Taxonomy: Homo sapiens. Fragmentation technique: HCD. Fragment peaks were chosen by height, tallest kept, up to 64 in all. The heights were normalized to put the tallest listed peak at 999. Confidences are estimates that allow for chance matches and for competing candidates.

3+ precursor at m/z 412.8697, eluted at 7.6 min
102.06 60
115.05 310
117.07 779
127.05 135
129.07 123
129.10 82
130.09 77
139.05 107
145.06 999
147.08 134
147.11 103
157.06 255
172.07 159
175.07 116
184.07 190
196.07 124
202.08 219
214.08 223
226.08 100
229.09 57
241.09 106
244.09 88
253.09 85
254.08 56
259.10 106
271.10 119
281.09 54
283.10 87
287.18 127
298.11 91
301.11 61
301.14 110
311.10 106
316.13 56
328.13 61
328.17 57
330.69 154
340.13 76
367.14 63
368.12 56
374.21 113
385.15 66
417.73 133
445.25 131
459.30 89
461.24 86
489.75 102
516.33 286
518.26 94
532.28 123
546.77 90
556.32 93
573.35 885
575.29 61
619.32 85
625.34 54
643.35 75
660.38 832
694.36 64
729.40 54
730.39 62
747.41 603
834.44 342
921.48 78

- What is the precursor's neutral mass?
  1235.587 Da, which is the difference m/z − 1.00728 multiplied by 3.

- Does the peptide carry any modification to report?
  No modifications to list.

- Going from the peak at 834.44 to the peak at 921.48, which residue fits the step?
  Delta = 87.04; match: serine (S) (residue mass 87.03).

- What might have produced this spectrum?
  SGGGGSSSSGGGRVK - confident

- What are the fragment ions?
  115.05: int. GG
117.07: a2
127.05: b2-H2O
129.10: y1-H2O
130.09: y1-NH3
145.06: b2
147.08: int. SS-CO
147.11: y1
157.06: int. SS-H2O
172.07: int. GGG
175.07: int. SS
184.07: b3-H2O
202.08: b3
229.09: int. GGGG
241.09: b4-H2O
259.10: b4
287.18: y6++
298.11: b5-H2O
316.13: b5
328.17: int. GGGR
330.69: y7++
374.21: y8++
385.15: b6-H2O
417.73: y9++
459.30: y4
461.24: y10++
489.75: y11++
516.33: y5
518.26: y12++
546.77: y13++
556.32: y6-NH3
573.35: y6
575.29: y14++
643.35: y7-NH3
660.38: y7
729.40: y8-H2O
730.39: y8-NH3
747.41: y8
834.44: y9
921.48: y10

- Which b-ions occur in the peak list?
  b2, b3, b4 and b5.